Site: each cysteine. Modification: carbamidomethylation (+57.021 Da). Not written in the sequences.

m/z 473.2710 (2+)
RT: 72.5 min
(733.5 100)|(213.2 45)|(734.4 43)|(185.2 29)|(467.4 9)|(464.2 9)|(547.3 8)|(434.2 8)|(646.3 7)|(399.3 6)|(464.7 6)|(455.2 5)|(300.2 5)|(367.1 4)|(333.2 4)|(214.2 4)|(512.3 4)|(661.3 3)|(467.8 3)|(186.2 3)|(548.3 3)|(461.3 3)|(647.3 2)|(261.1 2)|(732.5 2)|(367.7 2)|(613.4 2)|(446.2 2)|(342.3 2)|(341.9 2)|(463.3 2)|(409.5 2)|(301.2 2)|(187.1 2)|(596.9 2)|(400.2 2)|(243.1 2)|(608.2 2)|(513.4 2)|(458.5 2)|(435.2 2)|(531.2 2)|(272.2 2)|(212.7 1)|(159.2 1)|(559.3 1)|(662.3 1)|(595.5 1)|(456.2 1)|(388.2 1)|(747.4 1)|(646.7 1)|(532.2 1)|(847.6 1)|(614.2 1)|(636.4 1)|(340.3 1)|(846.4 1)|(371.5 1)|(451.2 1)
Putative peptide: VIWLTGEK
Probability correct: 0.99
Modifications: none
Molecular formula: C45H72N10O12
Theoretical neutral mass: 944.5331 Da
Error: -6.0 ppm
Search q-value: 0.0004
From protein: Uncharacterized protein (AB1Y20_001099, A0AB34KAA6)
Position in protein: 1077-1084
Organism: Prymnesium parvum
Neutral mass: 944.527 Da
Peak annotations: 185.2 is a2, 213.2 is b2, 333.2 is y3, 399.3 is b3, 400.2 is b3 M+1, 434.2 is y4, 435.2 is y4 M+1, 464.2 is precursor-H2O^2, 512.3 is b4, 513.4 is b4 M+1, 547.3 is y5, 548.3 is y5 M+1, 613.4 is b5, 614.2 is b5 M+1, 733.5 is y6, 734.4 is y6 M+1

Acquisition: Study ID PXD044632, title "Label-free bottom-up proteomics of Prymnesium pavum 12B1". The origin of the sample is Prymnesium parvum. The sample: strain: 12B1; material: lyophilized cell pellet; extract: tryptic peptides (urea/SDS lysate). The peptides result from digestion with trypsin. Instrument = Orbitrap Fusion; fragmentation = CID. Fragment masses are of low resolution, good to about 0.5 m/z.